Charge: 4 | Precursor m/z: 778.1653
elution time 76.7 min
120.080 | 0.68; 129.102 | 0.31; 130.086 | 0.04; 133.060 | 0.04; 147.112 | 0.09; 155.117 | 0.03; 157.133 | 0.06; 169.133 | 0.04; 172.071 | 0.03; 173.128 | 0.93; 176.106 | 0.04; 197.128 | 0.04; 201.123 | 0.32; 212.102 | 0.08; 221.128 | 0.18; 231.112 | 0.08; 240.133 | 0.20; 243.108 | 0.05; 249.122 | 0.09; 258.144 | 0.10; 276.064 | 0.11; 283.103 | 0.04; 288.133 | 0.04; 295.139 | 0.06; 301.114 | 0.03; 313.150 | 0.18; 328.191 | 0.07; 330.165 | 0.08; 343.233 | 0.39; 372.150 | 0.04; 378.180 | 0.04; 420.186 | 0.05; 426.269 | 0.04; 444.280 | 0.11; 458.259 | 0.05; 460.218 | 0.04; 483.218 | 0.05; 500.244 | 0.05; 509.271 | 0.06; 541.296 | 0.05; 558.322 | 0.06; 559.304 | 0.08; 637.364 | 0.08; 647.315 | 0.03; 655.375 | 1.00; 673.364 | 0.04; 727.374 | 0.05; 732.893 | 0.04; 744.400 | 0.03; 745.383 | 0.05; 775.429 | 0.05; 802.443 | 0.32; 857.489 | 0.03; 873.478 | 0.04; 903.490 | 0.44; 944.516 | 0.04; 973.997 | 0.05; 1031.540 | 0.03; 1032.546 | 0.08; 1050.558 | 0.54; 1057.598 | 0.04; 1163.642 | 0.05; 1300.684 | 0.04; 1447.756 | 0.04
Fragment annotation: imm. F (120.080), y1-H2O (129.102), y1-NH3 (130.086), y1 (147.112), int. PV-CO (169.133), int. GN (172.071), a2 (173.128), int. PV (197.128), b2 (201.123), int. PN (212.102), int. FT-CO (221.128), int. FT-H2O (231.112), int. EK-H2O (240.133), int. GNA (243.108), int. FT (249.122), int. EK (258.144), int. EGN-H2O (283.103), int. TW (288.133), int. PNT-H2O (295.139), int. EGN (301.114), int. PNT (313.150), y6²⁺ (328.191), b3 (330.165), y3 (343.233), int. EGNA (372.150), y4-H2O (426.269), y4 (444.280), b4 (458.259), int. TFPN (460.218), int. IFTF (509.271), b5-H2O (541.296), y5 (558.322), b5 (559.304), y6-H2O (637.364), y6 (655.375), b6-H2O (727.374), b6 (745.383), y7 (802.443), b7 (873.478), y8 (903.490), b8 (944.516), b17²⁺ (973.997), y9-H2O (1032.546), y9 (1050.558), b9 (1057.598), y10 (1163.642), b11 (1300.684), b12 (1447.756)
ID: TVEKTWKALQDFKEGNAIFTFPNTPVK - 99%
Modifications: none | Formula: C145H221N35O41 | Theoretical neutral mass: 3108.6284 Da | Error: +1.2 ppm | Share of listed intensity explained: 91% | Neutral mass: 3108.632 Da

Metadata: The analysed material came from Homo sapiens. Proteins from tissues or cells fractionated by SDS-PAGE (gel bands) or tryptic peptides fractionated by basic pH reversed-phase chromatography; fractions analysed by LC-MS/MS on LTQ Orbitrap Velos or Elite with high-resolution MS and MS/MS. Conditions of this sample: clinical group: histologically normal; time: adult; material: rectum; extract: basic reversed-phase peptide fractionation; method: basic reversed-phase fractionation, LTQ Orbitrap Elite; fraction: 11. Cleaved with trypsin. How were the ions fragmented? By HCD.